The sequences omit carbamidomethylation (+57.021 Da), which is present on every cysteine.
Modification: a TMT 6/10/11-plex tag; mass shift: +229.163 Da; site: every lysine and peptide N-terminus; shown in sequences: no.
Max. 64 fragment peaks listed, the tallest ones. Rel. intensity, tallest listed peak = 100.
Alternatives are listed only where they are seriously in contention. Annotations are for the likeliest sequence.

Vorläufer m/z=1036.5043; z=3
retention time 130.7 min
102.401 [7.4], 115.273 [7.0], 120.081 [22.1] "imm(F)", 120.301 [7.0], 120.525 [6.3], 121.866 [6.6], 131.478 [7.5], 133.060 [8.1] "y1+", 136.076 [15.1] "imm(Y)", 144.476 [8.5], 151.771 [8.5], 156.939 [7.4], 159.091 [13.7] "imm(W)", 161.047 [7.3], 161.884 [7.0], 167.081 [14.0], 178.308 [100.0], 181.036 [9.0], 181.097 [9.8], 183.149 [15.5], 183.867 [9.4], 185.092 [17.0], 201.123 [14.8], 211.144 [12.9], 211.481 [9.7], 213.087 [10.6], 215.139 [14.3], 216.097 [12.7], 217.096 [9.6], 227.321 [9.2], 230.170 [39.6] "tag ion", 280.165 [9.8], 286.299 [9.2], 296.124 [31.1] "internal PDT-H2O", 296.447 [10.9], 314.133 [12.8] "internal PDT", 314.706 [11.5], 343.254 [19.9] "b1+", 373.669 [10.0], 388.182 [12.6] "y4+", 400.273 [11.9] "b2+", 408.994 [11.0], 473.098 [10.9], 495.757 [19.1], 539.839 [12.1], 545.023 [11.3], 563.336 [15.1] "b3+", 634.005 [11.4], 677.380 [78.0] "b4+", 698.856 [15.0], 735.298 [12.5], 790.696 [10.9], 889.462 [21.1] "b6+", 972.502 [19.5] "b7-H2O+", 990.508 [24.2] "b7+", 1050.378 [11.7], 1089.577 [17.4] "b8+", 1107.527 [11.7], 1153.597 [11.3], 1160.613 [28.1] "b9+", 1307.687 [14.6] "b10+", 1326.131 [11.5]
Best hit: IGYNPDTVAFVPISGWNGDNMLEPSAN
Reliability: probable
Modified residues: only the fixed ones
Monoisotopic mass: 3106.4909 Da
Mass error: +0.1 ppm
Backbone bonds with an ion: 11 of 26
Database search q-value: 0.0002
Species: Mus musculus
Measured neutral mass: 3106.491 Da
Residues whose order the peaks leave open: P5-D6, V11-E23, P24-A26

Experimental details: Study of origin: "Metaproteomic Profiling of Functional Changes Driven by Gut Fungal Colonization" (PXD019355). The origin of the sample is Mus musculus. The sample: material: jejunal tissue. Proteolytic enzyme: trypsin. Instrument = Orbitrap Fusion Lumos; fragmentation = HCD.